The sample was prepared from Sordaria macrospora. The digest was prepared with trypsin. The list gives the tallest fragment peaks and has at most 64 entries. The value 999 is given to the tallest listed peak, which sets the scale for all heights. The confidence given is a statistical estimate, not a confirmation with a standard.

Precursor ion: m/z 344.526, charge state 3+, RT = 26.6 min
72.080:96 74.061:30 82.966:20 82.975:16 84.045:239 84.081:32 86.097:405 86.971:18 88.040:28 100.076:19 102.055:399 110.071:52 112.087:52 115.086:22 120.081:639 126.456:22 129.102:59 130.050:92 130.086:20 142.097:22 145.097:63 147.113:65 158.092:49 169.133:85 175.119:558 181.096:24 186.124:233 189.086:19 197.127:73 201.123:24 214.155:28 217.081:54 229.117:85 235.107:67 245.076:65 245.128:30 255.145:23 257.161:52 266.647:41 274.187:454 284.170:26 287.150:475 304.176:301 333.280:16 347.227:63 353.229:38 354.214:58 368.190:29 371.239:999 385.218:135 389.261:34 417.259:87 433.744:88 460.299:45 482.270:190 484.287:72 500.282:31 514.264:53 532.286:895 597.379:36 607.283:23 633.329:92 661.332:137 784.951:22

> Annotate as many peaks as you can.
175.119 y1 +R
274.187 y2 +V
371.239 y3 +P
186.124 y3++
500.282 y4 +E
304.176 b2 +FR
417.259 b3 +L
532.286 b4 +D
266.647 b4++
661.332 b5 +E
158.092 y1-NH3
257.161 y2-NH3
353.229 y3-H2O
354.214 y3-NH3
482.270 y4-H2O
433.744 y7-H2O++
287.150 b2-NH3
389.261 a3
169.133 int PV-CO
197.127 int PV
201.123 int LD-CO
217.081 int DE-CO
229.117 int LD
245.076 int DE
385.218 int RLD
514.264 int RLDE
72.080 immonium V
84.045 immonium E-H2O
86.097 immonium L/I
88.040 immonium D
102.055 immonium E
112.087 immonium R-NH3
120.081 immonium F

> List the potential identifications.
1. FRLDEPVR - 99%